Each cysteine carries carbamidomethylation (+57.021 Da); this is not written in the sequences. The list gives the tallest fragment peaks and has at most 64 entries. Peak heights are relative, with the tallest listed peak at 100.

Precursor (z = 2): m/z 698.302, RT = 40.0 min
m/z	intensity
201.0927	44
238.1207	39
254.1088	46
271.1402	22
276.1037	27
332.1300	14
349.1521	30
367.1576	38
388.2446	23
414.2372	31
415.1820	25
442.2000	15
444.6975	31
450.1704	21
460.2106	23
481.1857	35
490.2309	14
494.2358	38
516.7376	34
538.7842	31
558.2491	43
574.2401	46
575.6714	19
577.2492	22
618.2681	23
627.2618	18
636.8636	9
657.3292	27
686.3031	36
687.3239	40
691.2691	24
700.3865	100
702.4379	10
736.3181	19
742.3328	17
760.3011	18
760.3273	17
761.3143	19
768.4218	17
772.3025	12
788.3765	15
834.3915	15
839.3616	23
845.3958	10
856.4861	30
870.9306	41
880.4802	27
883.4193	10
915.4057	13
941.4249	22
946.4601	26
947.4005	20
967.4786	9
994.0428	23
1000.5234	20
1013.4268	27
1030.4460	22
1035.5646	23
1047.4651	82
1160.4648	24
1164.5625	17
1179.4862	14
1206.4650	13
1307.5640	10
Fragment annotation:
349.1521 → y(3) +MQA
271.1402 → b(3) +QAA
760.3273 → b(8)
1047.4651 → b(10) +WT
332.1300 → y(3)-17
618.2681 → y(5)-18
1179.4862 → y(11)-17
254.1088 → b(3)-17
742.3328 → b(8)-18
1030.4460 → b(10)-17
1160.4648 → b(11)-18
Interpretation: QAAM(ox)GVEGWTMQA
Confidence: very likely, 85%
Not ruled out: another sequence or form (long shot, 15%)
PTMs: oxidation on M4; Formula: C58H90N16O20S2; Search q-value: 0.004; Species: Caulobacter vibrioides; Order not shown by the fragments: Q1-A3, M4-G8, W9-T10, M11-A13

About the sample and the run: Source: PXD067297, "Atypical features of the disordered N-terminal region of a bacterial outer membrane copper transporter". The material is from Caulobacter vibrioides NA1000. Sample details: strain: NA1000; medium: PYE. Protease: trypsin. The instrument was timsTOF Pro.